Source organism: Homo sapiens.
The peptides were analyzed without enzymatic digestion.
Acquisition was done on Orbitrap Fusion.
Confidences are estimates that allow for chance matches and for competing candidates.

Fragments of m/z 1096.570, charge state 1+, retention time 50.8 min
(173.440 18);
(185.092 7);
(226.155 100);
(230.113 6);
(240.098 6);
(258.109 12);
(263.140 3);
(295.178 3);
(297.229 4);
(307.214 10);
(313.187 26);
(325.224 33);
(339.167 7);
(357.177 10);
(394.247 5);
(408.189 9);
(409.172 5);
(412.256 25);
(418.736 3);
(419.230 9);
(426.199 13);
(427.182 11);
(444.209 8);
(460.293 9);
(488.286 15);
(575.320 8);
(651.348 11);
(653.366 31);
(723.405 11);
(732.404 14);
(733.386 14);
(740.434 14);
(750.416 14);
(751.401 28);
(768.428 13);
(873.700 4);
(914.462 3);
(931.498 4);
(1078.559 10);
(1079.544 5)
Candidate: QEVSPKVYF
Estimated probability: 99%
Also possible: none
Formula: C52H77N11O15
Cleavages seen: 5 of 8
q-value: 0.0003
Source protein: Ubiquitin carboxyl-terminal hydrolase isozyme L1 (UCHL1, P09936)
Organism: Homo sapiens
Measured neutral mass: 1095.563 Da
Order not shown by the fragments: Q1-E2, P5-V7
Peak annotations:
internal PKV: 325.22
y5: 653.37
b7-NH3: 751.40
internal SPK: 313.19
internal VSPK: 412.26
internal PKVY: 488.29
a7: 740.43
b7-H2O: 750.42
b4-H2O: 426.20
b7: 768.43
b2: 258.11
b4-NH3: 427.18
b6-H2O: 651.35
b3: 357.18
precursor-H2O: 1078.56
b4: 444.21
a2: 230.11
precursor-NH3: 1079.54
b8: 931.50
b8-NH3: 914.46
internal SPK-H2O: 295.18